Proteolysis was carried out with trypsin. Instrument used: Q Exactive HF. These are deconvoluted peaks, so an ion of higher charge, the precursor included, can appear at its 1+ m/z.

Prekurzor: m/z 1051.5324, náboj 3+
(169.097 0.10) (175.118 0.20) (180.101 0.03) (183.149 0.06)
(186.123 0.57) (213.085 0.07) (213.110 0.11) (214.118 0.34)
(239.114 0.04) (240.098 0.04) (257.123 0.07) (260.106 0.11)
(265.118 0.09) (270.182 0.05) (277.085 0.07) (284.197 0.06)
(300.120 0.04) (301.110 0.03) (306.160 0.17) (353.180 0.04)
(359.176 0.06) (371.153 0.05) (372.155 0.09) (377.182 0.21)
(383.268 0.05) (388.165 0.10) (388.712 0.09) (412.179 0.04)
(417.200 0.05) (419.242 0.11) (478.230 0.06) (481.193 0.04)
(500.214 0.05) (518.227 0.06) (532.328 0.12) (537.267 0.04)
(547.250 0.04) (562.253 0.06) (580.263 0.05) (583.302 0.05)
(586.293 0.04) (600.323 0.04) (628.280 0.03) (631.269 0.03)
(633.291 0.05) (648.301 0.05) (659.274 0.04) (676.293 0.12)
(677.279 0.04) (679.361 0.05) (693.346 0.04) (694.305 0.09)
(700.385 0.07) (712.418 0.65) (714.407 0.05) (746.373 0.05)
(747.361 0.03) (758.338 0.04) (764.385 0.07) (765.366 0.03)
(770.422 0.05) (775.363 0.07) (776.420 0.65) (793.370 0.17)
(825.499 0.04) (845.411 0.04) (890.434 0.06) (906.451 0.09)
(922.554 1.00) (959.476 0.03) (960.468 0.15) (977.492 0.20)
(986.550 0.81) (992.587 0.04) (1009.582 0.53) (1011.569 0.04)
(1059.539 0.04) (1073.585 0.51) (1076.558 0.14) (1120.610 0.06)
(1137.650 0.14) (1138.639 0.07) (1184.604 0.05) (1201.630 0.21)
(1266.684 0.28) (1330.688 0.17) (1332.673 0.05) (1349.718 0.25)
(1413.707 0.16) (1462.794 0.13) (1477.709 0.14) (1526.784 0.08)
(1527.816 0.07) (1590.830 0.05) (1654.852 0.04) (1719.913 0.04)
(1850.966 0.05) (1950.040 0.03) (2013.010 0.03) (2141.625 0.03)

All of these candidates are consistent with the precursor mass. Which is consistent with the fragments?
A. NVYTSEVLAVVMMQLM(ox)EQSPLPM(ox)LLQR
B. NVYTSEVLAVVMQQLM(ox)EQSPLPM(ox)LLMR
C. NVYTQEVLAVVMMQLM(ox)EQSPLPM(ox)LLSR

Answer: B

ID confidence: 0.95
Peak identities: y8-CH4SO+ = 922.554 | y8+ = 986.550 | y6-CH4SO+ = 712.418 | y6+ = 776.420 | a2+ = 186.123 | y9-CH4SO+ = 1009.582 | y9+ = 1073.585 | b2+ = 214.118 | y11-CH4SO+ = 1266.684 | y10+ = 1201.630 | b3+ = 377.182 | y1+ = 175.118 | b9+ = 977.492 | b7+ = 793.370 | y2+ = 306.160 | y11+ = 1330.688 | b9-NH3+ = 960.468 | y12+ = 1477.709 | y10-CH4SO+ = 1137.650 | b10+ = 1076.558 | b6-H2O+ = 676.293 | y4+ = 532.328 | y3+ = 419.242 | MQ internal = 260.106 | MQQ internal = 388.165 | YT internal = 265.118 | b8+ = 906.451 | b6+ = 694.305 | y6++ = 388.712 | b7-H2O+ = 775.363 | M(ox)E internal = 277.085 | QQ internal = 257.123 | VLA internal = 284.197 | QLM(ox)E internal = 518.227 | b4+ = 478.230 | b3-H2O+ = 359.176 | AVV internal = 270.182 | y5+ = 679.361 | y10-NH3+ = 1184.604 | TSEV internal = 417.200 | VLAV internal = 383.268 | b10-NH3+ = 1059.539 | b6-NH3+ = 677.279 | b5-H2O+ = 547.250 | y7-CH4SO+ = 825.499 | YTSE internal = 481.193 | b9-H2O+ = 959.476